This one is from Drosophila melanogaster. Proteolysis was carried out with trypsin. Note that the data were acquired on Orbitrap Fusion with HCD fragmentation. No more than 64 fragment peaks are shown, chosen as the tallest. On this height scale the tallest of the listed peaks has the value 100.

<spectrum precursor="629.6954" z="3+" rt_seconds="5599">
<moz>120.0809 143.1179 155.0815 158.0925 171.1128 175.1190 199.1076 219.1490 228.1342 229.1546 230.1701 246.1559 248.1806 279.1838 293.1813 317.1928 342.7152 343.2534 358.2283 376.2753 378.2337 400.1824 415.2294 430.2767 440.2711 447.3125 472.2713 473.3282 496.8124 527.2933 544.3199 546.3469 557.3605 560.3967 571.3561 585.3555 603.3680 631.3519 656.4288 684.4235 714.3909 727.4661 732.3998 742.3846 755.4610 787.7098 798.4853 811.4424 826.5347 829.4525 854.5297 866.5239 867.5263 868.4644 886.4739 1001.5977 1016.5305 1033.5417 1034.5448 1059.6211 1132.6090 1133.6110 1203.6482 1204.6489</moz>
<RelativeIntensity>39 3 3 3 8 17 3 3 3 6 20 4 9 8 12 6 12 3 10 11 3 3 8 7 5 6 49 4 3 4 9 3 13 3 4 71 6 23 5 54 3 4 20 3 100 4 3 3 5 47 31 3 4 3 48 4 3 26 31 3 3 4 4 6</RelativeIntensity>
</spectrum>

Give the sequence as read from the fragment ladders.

The uncharged mass of the precursor at m/z 629.6954 (3+) is 1886.064 Da.

Beginning at water plus a proton (19.018), read the y ions from the C-terminus:
y1 175.1190: +156.1012 = R
y2 246.1559: +71.0369 = A
y3 317.1928: +71.0369 = A
y4 430.2767: +113.0839 = L/I
y5 544.3199: +114.0432 = N
y6 631.3519: +87.0320 = S
y7 732.3998: +101.0479 = T
y8 829.4525: +97.0527 = P
y9 886.4739: +57.0214 = G
y10 1033.5417: +147.0678 = F
y11 1132.6090: +99.0673 = V
y12 1203.6482: +71.0392 = A
End of the y ladder to MH+: 683.42 = residues not identified by this step

b series, read from the N-terminus, beginning at a proton (1.007):
b1 358.2283: +357.2210 = Q with the terminal +229.16
b2 472.2713: +114.0430 = N
b3 585.3555: +113.0842 = L/I
b4 684.4235: +99.0680 = V
b5 755.4610: +71.0375 = A
b6 854.5297: +99.0687 = V
b7 1001.5977: +147.0680 = F

The spectrum is assigned to (tmt)-QNLVAVFGPTSNLAAR, calculated mass 1886.058 Da. The ladders do not distinguish L from I.

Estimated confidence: 0.99
Assigned peaks: 175.1190 is y1, 246.1559 is y2, 317.1928 is y3, 430.2767 is y4, 544.3199 is y5, 631.3519 is y6, 732.3998 is y7, 829.4525 is y8, 415.2294 is y8 2+, 886.4739 is y9, 1033.5417 is y10, 1132.6090 is y11, 1203.6482 is y12, 358.2283 is b1, 472.2713 is b2, 585.3555 is b3, 684.4235 is b4, 755.4610 is b5, 854.5297 is b6, 1001.5977 is b7, 158.0925 is y1-NH3, 527.2933 is y5-NH3, 714.3909 is y7-H2O, 811.4424 is y8-H2O, 868.4644 is y9-H2O, 557.3605 is a3, 656.4288 is a4, 727.4661 is a5, 826.5347 is a6, 143.1179 is int VA-CO, 155.0815 is int GP, 171.1128 is int VA, 199.1076 is int PT, 228.1342 is int NL, 400.1824 is int PTSN, 120.0809 is imm(F), 230.1701 is intact tag, 1034.5448 is y10 isotope, 1133.6110 is y11 isotope, 1204.6489 is y12 isotope